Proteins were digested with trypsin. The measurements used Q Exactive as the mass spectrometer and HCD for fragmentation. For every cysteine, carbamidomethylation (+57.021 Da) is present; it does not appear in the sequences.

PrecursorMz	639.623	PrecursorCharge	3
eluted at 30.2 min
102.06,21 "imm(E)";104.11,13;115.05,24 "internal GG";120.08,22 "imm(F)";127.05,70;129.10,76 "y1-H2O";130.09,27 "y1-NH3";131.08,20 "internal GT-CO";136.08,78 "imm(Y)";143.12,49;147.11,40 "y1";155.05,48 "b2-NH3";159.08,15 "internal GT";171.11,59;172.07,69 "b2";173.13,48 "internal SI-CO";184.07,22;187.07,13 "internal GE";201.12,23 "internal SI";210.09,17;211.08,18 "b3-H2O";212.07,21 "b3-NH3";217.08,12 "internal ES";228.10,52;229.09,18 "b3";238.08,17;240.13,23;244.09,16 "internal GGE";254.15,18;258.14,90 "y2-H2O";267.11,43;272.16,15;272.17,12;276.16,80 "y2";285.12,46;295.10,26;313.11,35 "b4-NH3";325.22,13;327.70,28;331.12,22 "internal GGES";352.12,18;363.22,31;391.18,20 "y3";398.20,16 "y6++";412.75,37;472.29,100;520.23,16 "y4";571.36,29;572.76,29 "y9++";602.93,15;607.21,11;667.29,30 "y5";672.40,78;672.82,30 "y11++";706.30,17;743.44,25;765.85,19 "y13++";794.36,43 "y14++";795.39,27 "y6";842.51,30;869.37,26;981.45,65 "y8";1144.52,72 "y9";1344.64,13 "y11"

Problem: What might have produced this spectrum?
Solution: {"GNGTGGESIYGEKFEDEK": "very high"}

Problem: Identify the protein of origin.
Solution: peptidylprolyl isomerase (A0A1I8I3L9), residues 75 to 92; it is shared, with other genes numbering 6.

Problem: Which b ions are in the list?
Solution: b2 and b3.

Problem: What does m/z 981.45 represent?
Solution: The signal at m/z 981.45 corresponds to y8, namely the last 8 residues (GEKFEDEK), charge 1+.

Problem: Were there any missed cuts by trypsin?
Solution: 1, located after K13.